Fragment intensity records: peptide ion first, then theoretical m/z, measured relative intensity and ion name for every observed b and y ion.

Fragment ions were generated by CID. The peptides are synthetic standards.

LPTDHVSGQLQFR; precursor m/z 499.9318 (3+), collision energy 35
1. peak 211.144 / 4 b2+
2. peak 282.642 / 4 b5++
3. peak 322.187 / 6 y2+
4. peak 332.177 / 5 b6++
5. peak 374.709 / 1 y6++
6. peak 375.693 / 5 b7++
7. peak 404.203 / 2 b8++
8. peak 418.225 / 3 y7++
9. peak 450.246 / 19 y3+
10. peak 467.759 / 14 y8++
11. peak 524.775 / 3 b10++
12. peak 536.288 / 5 y9++
13. peak 563.330 / 15 y4+
14. peak 564.278 / 13 b5+
15. peak 588.804 / 3 b11++
16. peak 593.802 / 2 y10++
17. peak 644.326 / 29 y11++
18. peak 662.338 / 1 b12++
19. peak 663.346 / 4 b6+
20. peak 691.389 / 3 y5+
21. peak 692.852 / 100 y12++
22. peak 748.410 / 7 y6+
23. peak 750.378 / 2 b7+
24. peak 835.442 / 13 y7+
25. peak 935.458 / 4 b9+

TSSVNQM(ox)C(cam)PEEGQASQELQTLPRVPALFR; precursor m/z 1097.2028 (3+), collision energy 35
1. peak 478.295 / 14 y8++
2. peak 534.837 / 4 y9++
3. peak 585.361 / 6 y10++
4. peak 603.361 / 3 y5+
5. peak 617.289 / 1 b6+
6. peak 649.391 / 8 y11++
7. peak 702.430 / 3 y6+
8. peak 705.933 / 7 y12++
9. peak 764.324 / 2 b7+
10. peak 770.454 / 7 y13++
11. peak 834.483 / 4 y14++
12. peak 877.999 / 15 y15++
13. peak 913.518 / 8 y16++
14. peak 924.355 / 5 b8+
15. peak 955.584 / 2 y8+
16. peak 977.547 / 7 y17++
17. peak 1006.058 / 31 y18++
18. peak 1021.408 / 2 b9+
19. peak 1068.668 / 6 y9+
20. peak 1070.579 / 23 y19++
21. peak 1135.100 / 2 y20++
22. peak 1150.450 / 1 b10+
23. peak 1183.627 / 100 y21++
24. peak 1263.642 / 59 y22++
25. peak 1279.493 / 2 b11+
26. peak 1294.589 / 1 b23++
27. peak 1337.160 / 40 y23++
28. peak 1344.124 / 2 b24++
29. peak 1392.650 / 11 b25++
30. peak 1401.189 / 13 y24++
31. peak 1428.169 / 2 b26++
32. peak 1458.211 / 27 y25++
33. peak 1464.573 / 2 b13+
34. peak 1507.745 / 1 y26++
35. peak 1535.610 / 1 b14+
36. peak 1551.261 / 1 y27++
37. peak 1558.245 / 2 b28++

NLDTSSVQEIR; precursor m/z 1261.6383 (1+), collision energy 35
1. peak 444.209 / 1 b4+
2. peak 618.273 / 2 b6+
3. peak 731.405 / 1 y6+
4. peak 818.437 / 3 y7+
5. peak 919.484 / 100 y8+
6. peak 974.443 / 1 b9+
7. peak 1034.511 / 8 y9+
8. peak 1147.595 / 3 y10+

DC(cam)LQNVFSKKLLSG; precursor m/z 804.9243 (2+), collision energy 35
1. peak 276.065 / 16 b2+
2. peak 389.149 / 12 b3+
3. peak 440.269 / 2 y8++
4. peak 489.803 / 1 y9++
5. peak 517.334 / 23 y5+
6. peak 546.761 / 2 b9++
7. peak 610.808 / 11 b10++
8. peak 631.250 / 12 b5+
9. peak 645.429 / 13 y6+
10. peak 667.350 / 55 b11++
11. peak 723.892 / 100 b12++
12. peak 730.319 / 56 b6+
13. peak 732.461 / 26 y7+
14. peak 747.411 / 90 y13++
15. peak 767.408 / 37 b13++
16. peak 877.387 / 12 b7+
17. peak 879.530 / 47 y8+
18. peak 964.419 / 7 b8+
19. peak 978.598 / 11 y9+
20. peak 1092.641 / 27 y10+
21. peak 1220.700 / 24 y11+
22. peak 1333.784 / 10 y12+